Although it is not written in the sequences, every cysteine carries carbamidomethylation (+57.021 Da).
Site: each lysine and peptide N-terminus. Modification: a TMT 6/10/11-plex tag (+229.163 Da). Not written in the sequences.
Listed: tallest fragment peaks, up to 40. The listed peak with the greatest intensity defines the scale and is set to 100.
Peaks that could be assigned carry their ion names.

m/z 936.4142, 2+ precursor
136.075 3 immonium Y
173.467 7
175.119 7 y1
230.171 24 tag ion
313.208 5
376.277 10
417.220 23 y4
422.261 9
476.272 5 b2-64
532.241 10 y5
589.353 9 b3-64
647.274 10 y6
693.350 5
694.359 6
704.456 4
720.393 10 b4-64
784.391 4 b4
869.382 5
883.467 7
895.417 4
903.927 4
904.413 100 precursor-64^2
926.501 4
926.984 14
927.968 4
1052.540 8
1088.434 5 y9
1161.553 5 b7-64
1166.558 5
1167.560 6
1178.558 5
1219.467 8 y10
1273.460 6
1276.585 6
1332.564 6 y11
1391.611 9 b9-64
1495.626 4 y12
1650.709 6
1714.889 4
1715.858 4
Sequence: M(+15.99)YLMYYDDDAGNR
Confidence: 0.99
Modified residues: oxidation on M1
Calculated mass: 1870.8069 Da
Error: +3.7 ppm
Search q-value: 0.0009
Source protein: Nucleolar protein 10 (CHLRE_05g237700v5, A8J8A6)
Location: 1-13
Organism: Chlamydomonas reinhardtii
Neutral mass: 1870.814 Da
Residues the ladder does not order: Y5-D7, A10-N12

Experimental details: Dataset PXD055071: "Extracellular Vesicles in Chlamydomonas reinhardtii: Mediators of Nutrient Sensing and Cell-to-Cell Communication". The sample originates from Chlamydomonas reinhardtii. Recorded for this sample: material: extracellular vesicles from culture medium. The sample was digested using trypsin. Mass spectrometer Orbitrap Fusion, fragmentation HCD.